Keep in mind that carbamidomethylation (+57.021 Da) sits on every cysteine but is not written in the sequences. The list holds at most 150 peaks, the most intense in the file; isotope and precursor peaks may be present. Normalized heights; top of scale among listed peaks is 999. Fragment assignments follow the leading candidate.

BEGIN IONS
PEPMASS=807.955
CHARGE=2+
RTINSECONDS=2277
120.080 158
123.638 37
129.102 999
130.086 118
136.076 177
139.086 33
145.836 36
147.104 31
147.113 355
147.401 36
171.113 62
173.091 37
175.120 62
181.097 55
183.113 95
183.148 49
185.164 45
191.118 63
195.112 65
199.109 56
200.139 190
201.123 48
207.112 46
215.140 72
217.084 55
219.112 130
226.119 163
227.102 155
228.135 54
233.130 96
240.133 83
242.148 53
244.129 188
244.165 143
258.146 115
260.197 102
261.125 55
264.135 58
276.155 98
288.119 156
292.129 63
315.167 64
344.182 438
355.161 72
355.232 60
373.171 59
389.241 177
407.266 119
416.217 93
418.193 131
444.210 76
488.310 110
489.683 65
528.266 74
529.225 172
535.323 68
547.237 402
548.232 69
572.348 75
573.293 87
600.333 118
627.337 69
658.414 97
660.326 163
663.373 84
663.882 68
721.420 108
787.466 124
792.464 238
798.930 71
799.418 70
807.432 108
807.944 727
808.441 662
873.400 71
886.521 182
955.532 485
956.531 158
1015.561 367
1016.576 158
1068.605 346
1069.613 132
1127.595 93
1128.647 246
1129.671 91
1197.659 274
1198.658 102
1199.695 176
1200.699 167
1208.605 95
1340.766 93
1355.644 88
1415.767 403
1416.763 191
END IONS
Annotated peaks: y1 (147.113), y2 (276.155), y3 (389.241), y4 (488.310), y6 (658.414), y7 (787.466), y8 (886.521), y9 (1015.561), y10 (1128.647), y11 (1199.695), y13 (1415.767), b2 (200.139), b4 (416.217), b6 (600.333), b11 (1127.595), y1-H2O (129.102), y1-NH3 (130.086), y2-H2O (258.146), b2-NH3 (183.113), parent-H2O++ (798.930), int. SEA (288.119), y11 isotope (1200.699), y13 isotope (1416.763)
Proposed sequence: AKSEAIEVEGIVLEK [99%]
Matched intensity: 35%
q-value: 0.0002
Protein match: Translation initiation factor IF-1 (infA, B0MGW0)
Protein positions: 2-16
Precursor neutral mass: 1613.895 Da
Order taken from the database: A1-K2, S3-E4, G10-I11

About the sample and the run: The study covers Anaerostipes caccae and Pseudoramibacter alactolyticus. Conditions of this sample: material: cells; time: mid-exponential phase. Proteolytic enzyme: trypsin. Spectra were acquired by HCD fragmentation; the instrument was Q Exactive.